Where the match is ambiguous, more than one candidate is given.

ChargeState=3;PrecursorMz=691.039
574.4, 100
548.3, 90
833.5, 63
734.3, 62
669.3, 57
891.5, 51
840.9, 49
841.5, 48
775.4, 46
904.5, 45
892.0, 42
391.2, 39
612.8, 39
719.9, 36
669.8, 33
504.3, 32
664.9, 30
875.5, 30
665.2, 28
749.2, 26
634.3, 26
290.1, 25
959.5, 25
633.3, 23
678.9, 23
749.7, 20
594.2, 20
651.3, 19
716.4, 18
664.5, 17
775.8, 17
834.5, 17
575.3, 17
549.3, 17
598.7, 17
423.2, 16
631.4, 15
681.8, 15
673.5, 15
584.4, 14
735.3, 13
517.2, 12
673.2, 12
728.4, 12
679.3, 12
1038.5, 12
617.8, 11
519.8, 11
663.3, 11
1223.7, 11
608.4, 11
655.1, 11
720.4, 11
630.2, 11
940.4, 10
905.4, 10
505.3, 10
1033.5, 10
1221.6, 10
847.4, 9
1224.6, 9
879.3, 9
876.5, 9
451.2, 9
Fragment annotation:
290.1	y2
391.2	y3
504.3	y4
633.3	y5
734.3	y6
847.4	y7
904.5	y8
1033.5	y9
517.2	y9^2+
598.7	y10^2+
749.2	y13^2+
574.4	b3
728.4	b5
875.5	b6
1038.5	b7
584.4	b8^2+
612.8	b9^2+
669.3	b10^2+
719.9	b11^2+
840.9	b13^2+
891.5	b14^2+
716.4	y6-H2O
775.4	b12-H2O^2+
505.3	y4 M+1
575.3	b3 M+1
735.3	y6 M+1
876.5	b6 M+1
905.4	y8 M+1
Peptide: [+304.2071]-VAVPGFYEGITELTDR
Probability: 99%
Next best: -
Share of listed intensity explained: 52%
Protein: Acetylornithine deacetylase/Succinyl-diaminopimelate desuccinylase-related deacylase (KY5_5305, A0A291QFT8)
Position in protein: 257-272
Taxon: Streptomyces formicae
Stretches of unproven order: V1-V3, P4-G5, D15-R16

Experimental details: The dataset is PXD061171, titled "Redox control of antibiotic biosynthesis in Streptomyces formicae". The sample was sourced from Streptomyces formicae. Recorded for this sample: material: whole-cell biomass; medium: SFM agar; time: 5 days growth. Protease used: trypsin. Recorded with CID fragmentation (instrument: Orbitrap Eclipse). The fragment scans are low resolution (about ±0.5 m/z).